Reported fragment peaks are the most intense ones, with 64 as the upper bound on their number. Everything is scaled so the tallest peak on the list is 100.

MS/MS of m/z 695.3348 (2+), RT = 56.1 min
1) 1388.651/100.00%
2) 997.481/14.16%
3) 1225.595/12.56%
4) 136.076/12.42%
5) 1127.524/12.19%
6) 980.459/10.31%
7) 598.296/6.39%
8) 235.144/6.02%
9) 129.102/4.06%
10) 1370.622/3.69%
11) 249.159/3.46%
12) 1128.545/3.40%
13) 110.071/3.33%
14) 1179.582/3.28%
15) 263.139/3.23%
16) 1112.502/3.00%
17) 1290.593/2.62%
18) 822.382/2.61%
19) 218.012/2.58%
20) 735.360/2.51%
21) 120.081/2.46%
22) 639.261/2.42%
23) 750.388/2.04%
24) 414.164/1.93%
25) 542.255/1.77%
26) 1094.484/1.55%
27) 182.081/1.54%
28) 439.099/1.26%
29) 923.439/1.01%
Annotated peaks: 182.081: y1 +Y | 598.296: y4 +PRY | 735.360: y5 +H | 822.382: y6 +S | 923.439: y7 +T | 980.459: y8 +G | 1127.524: y9 +F | 1290.593: y10 +Y | 263.139: b2 +VY | 235.144: a2 | 110.071: Imm-H | 120.081: Imm-F | 136.076: Imm-Y
Best candidate: VYFGTSHPRYY
Posterior probability: 99%
Alternatives: none in contention
Molecular formula: C67H88N16O17; Monoisotopic mass: 1388.6513 Da; Precursor mass error: +2.7 ppm; Cleavages seen: 8 of 10; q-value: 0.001; Protein: Ceramide glucosyltransferase (UGCG, Q16739); Measured neutral mass: 1388.655 Da; Order not shown by the fragments: P8-Y10

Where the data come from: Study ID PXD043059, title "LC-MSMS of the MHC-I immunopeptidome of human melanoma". Sample organism: Homo sapiens. The sample: extract: MHC class I immunoprecipitated peptides. Protease: none. MS instrument: orbitrap.